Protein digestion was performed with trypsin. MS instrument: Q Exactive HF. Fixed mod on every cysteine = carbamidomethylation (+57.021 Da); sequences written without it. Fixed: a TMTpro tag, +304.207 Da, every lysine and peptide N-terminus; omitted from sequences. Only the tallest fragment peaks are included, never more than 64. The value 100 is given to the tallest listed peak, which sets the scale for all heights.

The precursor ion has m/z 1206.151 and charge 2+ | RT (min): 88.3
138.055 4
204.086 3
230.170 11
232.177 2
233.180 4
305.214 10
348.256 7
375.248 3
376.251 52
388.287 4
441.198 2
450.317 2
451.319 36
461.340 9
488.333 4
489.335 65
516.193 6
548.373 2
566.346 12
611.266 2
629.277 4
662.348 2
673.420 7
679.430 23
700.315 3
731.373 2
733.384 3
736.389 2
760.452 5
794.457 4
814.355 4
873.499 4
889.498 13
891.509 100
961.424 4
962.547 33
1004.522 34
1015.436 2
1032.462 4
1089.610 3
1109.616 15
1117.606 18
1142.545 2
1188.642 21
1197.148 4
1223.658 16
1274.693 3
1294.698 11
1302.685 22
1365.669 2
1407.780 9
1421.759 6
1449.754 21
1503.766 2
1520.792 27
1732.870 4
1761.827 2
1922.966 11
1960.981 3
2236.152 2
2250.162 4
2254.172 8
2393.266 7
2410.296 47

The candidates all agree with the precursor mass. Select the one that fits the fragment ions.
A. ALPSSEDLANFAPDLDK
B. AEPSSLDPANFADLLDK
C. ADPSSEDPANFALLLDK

Which one? A, ALPSSEDLANFAPDLDK.

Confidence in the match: high
Peak annotations: y5+ at 891.509 | b2+ at 489.335 | b1+ at 376.251 | y1+ at 451.319 | b7+ at 1004.522 | y6+ at 962.547 | b12+ at 1520.792 | y3+ at 679.430 | b10+ at 1302.685 | b11+ at 1449.754 | b9+ at 1188.642 | b8+ at 1117.606 | y8+ at 1223.658 | y7+ at 1109.616 | b6+ at 889.498 | y2+ at 566.346 | y15+ at 1922.966 | y9+ at 1294.698 | cleaved tag at 305.214 | a2+ at 461.340 | y10+ at 1407.780 | a1+ at 348.256 | b4+ at 673.420 | a11+ at 1421.759 | int PSSED at 516.193 | b5+ at 760.452 | y4+ at 794.457 | int PSSEDL at 629.277 | parent-H2O++ at 1197.148 | y5-H2O+ at 873.499 | b14+ at 1732.870 | a8+ at 1089.610 | a10+ at 1274.693 | b16+ at 1960.981 | b12-NH3+ at 1503.766 | int PDLD at 441.198